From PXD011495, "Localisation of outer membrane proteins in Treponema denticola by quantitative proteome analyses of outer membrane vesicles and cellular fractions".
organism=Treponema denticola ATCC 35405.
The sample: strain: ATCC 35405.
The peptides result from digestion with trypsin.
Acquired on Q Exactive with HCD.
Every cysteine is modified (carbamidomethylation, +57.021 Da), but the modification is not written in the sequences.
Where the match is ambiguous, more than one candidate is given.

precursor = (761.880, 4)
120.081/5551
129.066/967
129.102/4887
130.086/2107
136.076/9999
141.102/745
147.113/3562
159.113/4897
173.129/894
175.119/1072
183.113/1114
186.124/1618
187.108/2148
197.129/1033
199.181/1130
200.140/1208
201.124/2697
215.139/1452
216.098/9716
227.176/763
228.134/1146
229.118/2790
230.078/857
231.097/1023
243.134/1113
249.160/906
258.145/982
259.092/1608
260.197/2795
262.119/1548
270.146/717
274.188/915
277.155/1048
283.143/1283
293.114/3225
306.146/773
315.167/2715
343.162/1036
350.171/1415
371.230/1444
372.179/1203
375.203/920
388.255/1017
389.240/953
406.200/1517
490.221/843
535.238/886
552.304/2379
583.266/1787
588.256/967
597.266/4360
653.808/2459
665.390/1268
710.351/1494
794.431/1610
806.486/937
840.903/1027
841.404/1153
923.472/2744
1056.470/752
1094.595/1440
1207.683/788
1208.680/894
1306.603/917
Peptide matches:
- SVYFDKNDSHIIFNLDNVEEIYEIK | very strong
Elemental formula: C139H206N32O45
Bonds covered: 14 of 24
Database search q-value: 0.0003
Protein match: Pallilysin beta barrel domain-containing protein (TDE_0840, Q73PF9)
Location: 288-312
Protein's organism: Treponema denticola
Measured neutral mass: 3043.491 Da
Annotated peaks: {"120.081": "F immonium", "129.102": "y1-H2O", "130.086": "y1-NH3", "136.076": "Y immonium", "147.113": "y1", "159.113": "a2", "187.108": "b2", "199.181": "internal-II-CO", "200.140": "internal-NL-CO", "201.124": "internal-LD-CO", "215.139": "internal-EI-CO", "227.176": "internal-II", "228.134": "internal-NL", "229.118": "internal-LD", "230.078": "internal-ND", "231.097": "internal-EE-CO", "243.134": "internal-EI", "249.160": "internal-IY-CO", "259.092": "internal-EE", "260.197": "y2", "262.119": "internal-FN", "277.155": "internal-IY", "293.114": "internal-YE", "343.162": "internal-NLD", "350.171": "b3", "371.230": "y3-H2O", "372.179": "internal-EEI", "375.203": "internal-IFN", "389.240": "y3", "406.200": "internal-EIY", "535.238": "internal-EEIY", "552.304": "y4", "588.256": "b10-H2O^2", "597.266": "b10^2", "653.808": "b11^2", "665.390": "y5", "710.351": "b12^2", "794.431": "y6", "840.903": "b14^2", "841.404": "b14^2 iso1", "923.472": "y7", "1056.470": "b9", "1306.603": "b11"}